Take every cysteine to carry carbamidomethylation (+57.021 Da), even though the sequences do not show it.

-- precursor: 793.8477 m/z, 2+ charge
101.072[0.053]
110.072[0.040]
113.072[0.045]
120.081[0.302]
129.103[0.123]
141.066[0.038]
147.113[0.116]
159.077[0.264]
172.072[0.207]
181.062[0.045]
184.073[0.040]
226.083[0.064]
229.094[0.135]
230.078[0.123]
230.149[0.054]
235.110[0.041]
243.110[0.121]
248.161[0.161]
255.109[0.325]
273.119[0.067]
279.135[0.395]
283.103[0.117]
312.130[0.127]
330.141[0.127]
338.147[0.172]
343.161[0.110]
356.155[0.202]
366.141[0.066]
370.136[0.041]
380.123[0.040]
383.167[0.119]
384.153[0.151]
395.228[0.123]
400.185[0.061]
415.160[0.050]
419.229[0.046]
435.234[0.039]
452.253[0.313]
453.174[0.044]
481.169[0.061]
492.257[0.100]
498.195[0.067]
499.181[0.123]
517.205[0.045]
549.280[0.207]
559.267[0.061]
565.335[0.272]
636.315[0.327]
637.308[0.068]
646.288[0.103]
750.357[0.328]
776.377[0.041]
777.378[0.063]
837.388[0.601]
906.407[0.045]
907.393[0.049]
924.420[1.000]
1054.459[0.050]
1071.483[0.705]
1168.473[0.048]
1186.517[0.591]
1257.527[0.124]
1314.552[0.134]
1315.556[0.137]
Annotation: 279.135 y2 +PY, 435.234 y3 +R, 492.257 y4 +G, 549.280 y5 +G, 636.315 y6 +S, 750.357 y7 +N, 837.388 y8 +S, 924.420 y9 +S, 1071.483 y10 +F, 1186.517 y11 +D, 159.077 b2 +TG, 273.119 b3 +N, 330.141 b4 +G, 906.407 y9-H2O, 907.393 y9-NH3, 1054.459 y10-NH3, 141.066 b2-H2O, 255.109 b3-H2O, 312.130 b4-H2O, 383.167 b5-H2O, 384.153 b5-NH3, 498.195 b6-H2O, 499.181 b6-NH3, 172.072 int(GN), 229.094 int(GNG), 235.110 int(FS), 243.110 int(NGA), 120.081 imm. F
ID: TGNGADFSSNSGGRPY - confident
Molecular formula: C65H95N21O26
Theoretical neutral mass: 1585.6757 Da
Precursor error: +3.2 ppm
Bond coverage: 13 of 15
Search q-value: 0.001
Specificity: one end was not made by the enzyme
Order not shown by the fragments: T1-G2, P15-Y16

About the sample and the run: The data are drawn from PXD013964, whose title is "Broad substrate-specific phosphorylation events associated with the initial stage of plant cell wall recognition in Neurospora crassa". Species sampled: Neurospora crassa. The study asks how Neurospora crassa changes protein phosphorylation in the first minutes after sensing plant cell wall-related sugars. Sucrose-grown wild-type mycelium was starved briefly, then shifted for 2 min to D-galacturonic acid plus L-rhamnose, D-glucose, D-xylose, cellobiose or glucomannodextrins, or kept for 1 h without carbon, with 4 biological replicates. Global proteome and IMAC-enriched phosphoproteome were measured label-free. Recorded for this sample: strain: FGSC 2489; genotype: wild type; medium: Vogel's salts, pre-grown on 2% sucrose; treatment: cellobiose; dose: 0.5%; time: 2 minute. The proteins had been digested by trypsin. Measurements were performed with Q Exactive as the instrument.